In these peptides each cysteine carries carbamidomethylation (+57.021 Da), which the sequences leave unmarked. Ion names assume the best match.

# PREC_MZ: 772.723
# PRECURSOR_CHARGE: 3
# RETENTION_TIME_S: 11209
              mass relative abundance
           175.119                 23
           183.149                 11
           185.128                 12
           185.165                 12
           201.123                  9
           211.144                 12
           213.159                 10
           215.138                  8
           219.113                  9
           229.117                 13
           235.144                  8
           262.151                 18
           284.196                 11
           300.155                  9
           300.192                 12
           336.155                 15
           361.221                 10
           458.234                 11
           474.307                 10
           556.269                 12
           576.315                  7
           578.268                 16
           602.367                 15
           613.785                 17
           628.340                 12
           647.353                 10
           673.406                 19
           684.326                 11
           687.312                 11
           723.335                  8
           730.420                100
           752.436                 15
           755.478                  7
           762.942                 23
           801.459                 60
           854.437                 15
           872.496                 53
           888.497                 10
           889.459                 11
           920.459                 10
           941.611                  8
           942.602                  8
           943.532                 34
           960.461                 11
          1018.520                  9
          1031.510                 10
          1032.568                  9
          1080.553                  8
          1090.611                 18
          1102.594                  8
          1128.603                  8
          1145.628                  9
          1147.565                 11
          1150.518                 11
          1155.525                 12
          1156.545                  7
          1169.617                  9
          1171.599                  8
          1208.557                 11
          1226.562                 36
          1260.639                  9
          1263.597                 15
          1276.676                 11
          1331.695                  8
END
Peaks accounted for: 175.12 y1 +R, 262.15 y2 +S, 361.22 y3 +V, 474.31 y4 +L, 602.37 y5 +Q, 673.41 y6 +A, 730.42 y7 +G, 801.46 y8 +A, 872.50 y9 +A, 943.53 y10 +A, 1090.61 y11 +F, 229.12 b2 +VE, 300.16 b3 +A, 556.27 b7, 684.33 b9 +GA, 854.44 b11 +GI, 1155.53 b14 +GDE, 1226.56 b15 +A, 723.34 b10-18, 1208.56 b15-18, 201.12 a2, 185.17 int. LV-28, 213.16 int. LV, 219.11 int. AF, 300.19 int. LVS
Peptide: VEAGAGAGAGIGDEAFAAAGAQLVSR
Confidence: secure
Monoisotopic mass: 2315.1506 Da
Share of listed intensity explained: 57%
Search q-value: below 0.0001
Precursor neutral mass: 2315.147 Da

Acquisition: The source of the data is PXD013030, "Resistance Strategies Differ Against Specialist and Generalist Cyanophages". The proteins underwent trypsin digestion. Precursors were fragmented using HCD; instrument: Q Exactive.